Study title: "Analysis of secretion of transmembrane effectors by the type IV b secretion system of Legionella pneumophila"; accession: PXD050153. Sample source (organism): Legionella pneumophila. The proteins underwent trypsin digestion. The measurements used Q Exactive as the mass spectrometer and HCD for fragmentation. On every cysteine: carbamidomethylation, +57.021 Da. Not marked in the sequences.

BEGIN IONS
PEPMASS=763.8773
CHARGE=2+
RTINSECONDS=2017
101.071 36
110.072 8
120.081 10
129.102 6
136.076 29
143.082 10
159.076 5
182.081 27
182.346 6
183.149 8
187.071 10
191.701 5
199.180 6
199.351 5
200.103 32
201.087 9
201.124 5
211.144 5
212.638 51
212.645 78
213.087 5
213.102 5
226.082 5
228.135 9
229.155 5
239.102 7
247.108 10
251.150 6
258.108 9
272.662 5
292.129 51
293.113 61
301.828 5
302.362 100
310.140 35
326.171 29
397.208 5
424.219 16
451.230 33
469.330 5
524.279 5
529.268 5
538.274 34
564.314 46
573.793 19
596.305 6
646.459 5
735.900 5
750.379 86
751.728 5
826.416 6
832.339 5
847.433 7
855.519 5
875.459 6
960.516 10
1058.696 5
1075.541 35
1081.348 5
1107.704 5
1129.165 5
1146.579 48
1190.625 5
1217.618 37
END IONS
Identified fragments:
101.07	Q immonium
110.07	H immonium
136.08	Y immonium
143.08	int(AA)
159.08	int(GE-CO)
182.08	y1
183.15	int(PI-CO)
187.07	int(GE)
200.10	int(AQ)
201.09	b2
211.14	int(PI)
251.15	int(IH)
258.11	int(DAA)
292.13	y2-H2O
293.11	y2-NH3
310.14	y2
326.17	int(PID)
397.21	int(IGEP)
424.22	b8^2
451.23	b4
529.27	b10-H2O^2
538.27	b10^2
564.31	b5
573.79	b11^2
596.31	int(PIDAAQ)
750.38	b7
847.43	b8
960.52	b9
1075.54	b10
1146.58	b11
1217.62	b12
Proposed peptide: AEIHIGEPIDAAQY [99%]
Mods: none | Elemental formula: C68H103N17O23 | Monoisotopic mass: 1525.7413 Da | Precursor error: -0.8 ppm | Explained intensity: 65% | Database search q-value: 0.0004 | Observed mass: 1525.740 Da | Peptide ends: one end was not made by the enzyme | Residues the ladder does not order: A1-E2, I3-H4, G6-E7